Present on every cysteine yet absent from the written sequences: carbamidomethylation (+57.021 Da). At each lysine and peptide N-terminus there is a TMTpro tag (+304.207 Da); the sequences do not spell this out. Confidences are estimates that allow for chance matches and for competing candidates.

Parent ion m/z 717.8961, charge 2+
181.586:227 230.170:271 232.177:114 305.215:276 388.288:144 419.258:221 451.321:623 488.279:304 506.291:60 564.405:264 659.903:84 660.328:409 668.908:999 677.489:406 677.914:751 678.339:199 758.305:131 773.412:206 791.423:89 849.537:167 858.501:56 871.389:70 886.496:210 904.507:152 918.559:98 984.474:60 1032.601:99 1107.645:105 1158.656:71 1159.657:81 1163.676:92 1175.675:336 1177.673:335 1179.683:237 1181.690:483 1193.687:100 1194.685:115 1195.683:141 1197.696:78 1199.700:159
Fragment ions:
m/z 451.321: y_1
m/z 564.405: y_2
m/z 677.489: y_3
m/z 849.537: y_5
m/z 419.258: b_1
m/z 758.305: b_4
m/z 871.389: b_5
m/z 984.474: b_6
m/z 918.559: y_6-H3PO4
m/z 488.279: b_2-H3PO4
m/z 660.328: b_4-H3PO4
m/z 773.412: b_5-H3PO4
m/z 886.496: b_6-H3PO4
m/z 668.908: precursor-H3PO4^2
m/z 305.215: intact tag
Plausible peptides:
* NS(ph)GDLLK: 99%
Modifications: phosphorylation on S2 | Precursor mass error: +0.0 ppm | Backbone bonds with an ion: 5 of 6 | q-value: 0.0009 | From protein: Glutamate dehydrogenase, putative (PF3D7_0802000, Q8IAM0) | Measured neutral mass: 1433.778 Da | Order taken from the database: G3-D4

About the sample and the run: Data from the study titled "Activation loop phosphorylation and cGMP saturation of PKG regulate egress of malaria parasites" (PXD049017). Organism(s): Plasmodium falciparum 3D7. Conditions of this sample: strain: 3D7; material: schizonts; treatment: compound 2 for 2 h then washout for 15 min; extract: phosphopeptides (SMOAC TiO2 and Fe-NTA), high pH reversed-phase fraction; tmt mix: PKG-GFP control, pkg T695A and pkg T695E lines (rapamycin treated), 3 biological x 2 technical replicates; fraction: 4. Digestion enzyme: trypsin. Instrument used: Orbitrap Eclipse. Fragmentation used: HCD.